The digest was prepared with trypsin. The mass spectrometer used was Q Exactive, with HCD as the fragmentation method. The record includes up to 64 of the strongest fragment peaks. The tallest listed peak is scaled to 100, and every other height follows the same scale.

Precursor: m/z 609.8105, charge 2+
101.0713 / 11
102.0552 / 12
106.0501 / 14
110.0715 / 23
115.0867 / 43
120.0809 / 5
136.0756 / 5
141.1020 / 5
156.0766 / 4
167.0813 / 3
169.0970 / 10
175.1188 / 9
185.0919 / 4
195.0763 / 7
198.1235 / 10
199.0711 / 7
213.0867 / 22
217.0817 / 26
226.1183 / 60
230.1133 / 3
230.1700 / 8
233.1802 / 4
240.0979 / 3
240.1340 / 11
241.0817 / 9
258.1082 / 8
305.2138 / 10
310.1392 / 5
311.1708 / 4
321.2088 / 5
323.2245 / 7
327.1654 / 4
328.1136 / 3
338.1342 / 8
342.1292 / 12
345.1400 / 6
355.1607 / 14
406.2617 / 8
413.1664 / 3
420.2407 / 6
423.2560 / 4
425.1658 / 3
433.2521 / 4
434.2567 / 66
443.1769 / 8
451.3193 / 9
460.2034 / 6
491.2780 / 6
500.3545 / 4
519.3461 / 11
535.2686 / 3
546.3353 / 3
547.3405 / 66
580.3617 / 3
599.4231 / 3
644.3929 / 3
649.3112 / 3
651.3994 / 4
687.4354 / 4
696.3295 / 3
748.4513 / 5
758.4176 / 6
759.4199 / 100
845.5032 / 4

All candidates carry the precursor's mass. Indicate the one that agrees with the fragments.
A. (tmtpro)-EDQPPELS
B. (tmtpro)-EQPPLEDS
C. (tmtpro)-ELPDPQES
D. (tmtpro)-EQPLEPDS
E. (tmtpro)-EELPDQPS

C, peptide (tmtpro)-ELPDPQES.

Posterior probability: 95%
Explained peaks: 101.0713 is immonium Q, 102.0552 is immonium E, 106.0501 is y1, 185.0919 is internal PD-CO, 198.1235 is internal PQ-CO, 213.0867 is internal PD, 217.0817 is y2-H2O, 226.1183 is internal PQ, 230.1133 is internal QE-CO, 240.0979 is internal QE-H2O, 258.1082 is internal QE, 305.2138 is intact tag, 310.1392 is internal PDP, 345.1400 is y3-H2O, 355.1607 is internal PQE, 406.2617 is a1, 434.2567 is b1, 443.1769 is y4-NH3, 460.2034 is y4, 519.3461 is a2, 547.3405 is b2, 644.3929 is b3, 759.4199 is b4